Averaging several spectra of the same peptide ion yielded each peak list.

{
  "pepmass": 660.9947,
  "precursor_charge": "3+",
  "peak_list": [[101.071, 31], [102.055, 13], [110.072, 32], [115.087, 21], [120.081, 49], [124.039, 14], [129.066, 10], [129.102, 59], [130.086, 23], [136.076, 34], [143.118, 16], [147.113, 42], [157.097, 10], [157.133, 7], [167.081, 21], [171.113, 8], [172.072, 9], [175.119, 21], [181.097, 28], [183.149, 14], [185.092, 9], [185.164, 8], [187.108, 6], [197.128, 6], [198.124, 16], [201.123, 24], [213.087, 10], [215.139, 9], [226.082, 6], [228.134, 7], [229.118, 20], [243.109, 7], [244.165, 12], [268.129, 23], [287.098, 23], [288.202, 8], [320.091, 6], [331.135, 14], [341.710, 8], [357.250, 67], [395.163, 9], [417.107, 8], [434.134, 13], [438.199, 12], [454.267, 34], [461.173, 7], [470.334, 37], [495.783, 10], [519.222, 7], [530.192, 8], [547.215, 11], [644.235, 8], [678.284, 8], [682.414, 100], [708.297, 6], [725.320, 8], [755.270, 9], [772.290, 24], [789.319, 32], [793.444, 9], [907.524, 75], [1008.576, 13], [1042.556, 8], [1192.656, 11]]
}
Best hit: NGDM[Oxidation]LNQPSTPQPDIPLK
Probability: 99%
Calculated monoisotopic mass: 1979.9622 Da
Share of listed intensity explained: 65%
Cleavages seen: 11 of 17
Source protein: Uncharacterized protein YhhA (yhhA, P0ADX7)
Location: 125-142
Assignments:
101.071	Q immonium
129.102	y1-H2O
130.086	y1-NH3
147.113	y1
157.097	int(PS-CO)
167.081	int(PS-H2O)
172.072	b2
185.092	int(PS)
201.123	int(DI-CO)
213.087	int(PD)
228.134	int(LN)
229.118	int(DI)
243.109	int(NQ)
287.098	b3
320.091	int(GDM[Oxidation])
341.710	y6++
357.250	y3
417.107	b4-NH3
434.134	b4
438.199	int(PQPD)
454.267	y8++
470.334	y4
495.783	y9-H2O++
519.222	a5
530.192	b5-NH3
547.215	b5
644.235	b6-NH3
682.414	y6
725.320	b7-CH4SO
772.290	b7-NH3
789.319	b7
793.444	y7-NH3
907.524	y8
1008.576	y9
1192.656	y11

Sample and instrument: The material is from Escherichia coli. Ions fragmented via HCD.